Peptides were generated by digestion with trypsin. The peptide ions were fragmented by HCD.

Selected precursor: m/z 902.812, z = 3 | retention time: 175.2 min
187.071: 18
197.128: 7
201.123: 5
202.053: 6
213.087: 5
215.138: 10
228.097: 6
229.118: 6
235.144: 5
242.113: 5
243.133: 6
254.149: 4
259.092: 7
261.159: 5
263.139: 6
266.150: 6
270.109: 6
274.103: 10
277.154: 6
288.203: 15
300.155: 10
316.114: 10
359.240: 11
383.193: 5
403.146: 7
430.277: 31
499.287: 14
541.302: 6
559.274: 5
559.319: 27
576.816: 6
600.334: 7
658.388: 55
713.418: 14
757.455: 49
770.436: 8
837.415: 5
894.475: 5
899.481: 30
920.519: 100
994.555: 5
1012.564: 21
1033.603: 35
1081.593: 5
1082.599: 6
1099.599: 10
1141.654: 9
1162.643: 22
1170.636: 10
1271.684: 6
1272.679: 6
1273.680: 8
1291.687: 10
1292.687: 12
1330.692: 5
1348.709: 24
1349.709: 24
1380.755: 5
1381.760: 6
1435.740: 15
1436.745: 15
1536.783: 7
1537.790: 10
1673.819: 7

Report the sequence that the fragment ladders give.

The precursor at m/z 902.812, charge 3+, has a neutral mass of 2705.414 Da.

Reading the y ions from the C-terminus, with water plus a proton (19.018) as the start:
y2 288.203: +269.185 = a gap that could be L/I + R
y3 359.240: +71.037 = A
y4 430.277: +71.037 = A
y5 559.319: +129.042 = E
y6 658.388: +99.069 = V
y7 757.455: +99.067 = V
y8 920.519: +163.064 = Y
y9 1033.603: +113.084 = L/I
y10 1162.643: +129.040 = E
y11 1291.687: +129.044 = E
y12 1348.709: +57.022 = G
y13 1435.740: +87.031 = S
y14 1536.783: +101.043 = T
MH+ - last y ion: 1169.64 = residues not identified by this step

In the b series, reading runs from the N-terminus and begins at a proton (1.007):
b? 499.287: +498.280 = residues not identified by this step
b? 600.334: +101.047 = T
b? 713.418: +113.084 = L/I
b? 770.436: +57.018 = G
b? 899.481: +129.045 = E
b? 1012.564: +113.083 = L/I
b? 1099.599: +87.035 = S
b? 1170.636: +71.037 = A
b? 1271.684: +101.048 = T
b? 1673.819: +402.135 = residues not identified by this step

These singly charged ions give only part of the sequence: {498.280}TLGELSATSGEELYVVEAA{269.185}. Leu and Ile weigh the same, so both are written L.

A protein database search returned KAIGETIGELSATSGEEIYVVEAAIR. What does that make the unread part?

KAIGE weighs 498.280, for the gap of 498.280.
IR weighs 269.185, for the gap of 269.185.
Total: 2705.412 Da calculated, 2705.414 Da from the precursor.

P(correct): 0.99
Annotation: 187.071 = int. GE; 197.128 = int. TI-H2O; 201.123 = int. LS; 215.138 = int. TI; 229.118 = int. VE; 235.144 = int. YV-CO; 243.133 = int. EL; 259.092 = int. EE; 263.139 = int. YV; 274.103 = int. SGE; 277.154 = int. IY; 288.203 = y2; 300.155 = int. IGE; 316.114 = int. GEE; 359.240 = y3; 403.146 = int. SGEE; 430.277 = y4; 499.287 = b5; 559.319 = y5; 576.816 = b12-H2O++; 600.334 = b6; 658.388 = y6; 713.418 = b7; 757.455 = y7; 770.436 = b8; 837.415 = b17++; 899.481 = b9; 920.519 = y8; 994.555 = b10-H2O; 1012.564 = b10; 1033.603 = y9; 1081.593 = b11-H2O; 1099.599 = b11; 1162.643 = y10; 1170.636 = b12; 1271.684 = b13; 1272.679 = b13 isotope; 1273.680 = y11-H2O; 1291.687 = y11; 1292.687 = y11 isotope; 1330.692 = y12-H2O; 1348.709 = y12; 1349.709 = y12 isotope; 1435.740 = y13; 1436.745 = y13 isotope; 1536.783 = y14; 1537.790 = y14 isotope; 1673.819 = b17